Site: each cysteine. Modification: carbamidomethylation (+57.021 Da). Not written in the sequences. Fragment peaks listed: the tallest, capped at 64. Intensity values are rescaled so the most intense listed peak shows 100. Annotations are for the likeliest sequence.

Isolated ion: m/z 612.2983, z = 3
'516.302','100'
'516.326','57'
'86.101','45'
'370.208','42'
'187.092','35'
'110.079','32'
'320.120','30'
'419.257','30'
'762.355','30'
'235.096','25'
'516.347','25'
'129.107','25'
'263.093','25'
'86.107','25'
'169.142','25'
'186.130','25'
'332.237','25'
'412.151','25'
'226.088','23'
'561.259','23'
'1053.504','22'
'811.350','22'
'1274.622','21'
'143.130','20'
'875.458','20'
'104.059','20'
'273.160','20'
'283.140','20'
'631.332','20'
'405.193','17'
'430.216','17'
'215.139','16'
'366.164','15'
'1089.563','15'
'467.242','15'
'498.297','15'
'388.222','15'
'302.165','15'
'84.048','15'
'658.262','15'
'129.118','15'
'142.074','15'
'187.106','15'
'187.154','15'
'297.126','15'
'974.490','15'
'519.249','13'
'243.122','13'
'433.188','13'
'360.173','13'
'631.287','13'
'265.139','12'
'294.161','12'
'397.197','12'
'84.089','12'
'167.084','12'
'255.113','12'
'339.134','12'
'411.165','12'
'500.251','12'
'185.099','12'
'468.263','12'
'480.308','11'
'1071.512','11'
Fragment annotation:
ion	m/z
y(3)	332.237
y(4)	419.257
y(5)	516.326
y(6)	631.332
y(7)	762.355
y(8)	875.458
y(10)	1089.563
y(12)	1274.622
b(2)	263.093
b(3)	320.120
b(4)	433.188
b(5)	561.259
y(5)-H2O	498.297
y(10)-H2O	1071.512
b(6)-NH3	658.262
a(2)	235.096
a(4)	405.193
int SGK	273.160
int PSGK	370.208
int MGLQ	430.216
Ranked matches:
1. MMGLQNADVIMDPSGKK (99%)
Monoisotopic mass: 1833.8787 Da; Backbone bonds with an ion: 11 of 16; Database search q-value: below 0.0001; From protein: Iron-sulfur cluster carrier protein (mrp, Q9ZMM5); Organism: Helicobacter pylori; Observed mass: 1833.873 Da; Residues the ladder does not order: N6-A7, D8-V9, G15-K17

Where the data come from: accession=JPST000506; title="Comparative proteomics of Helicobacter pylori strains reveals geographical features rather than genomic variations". Experimental condition: organism: Helicobacter pylori. Cleavage enzyme: trypsin.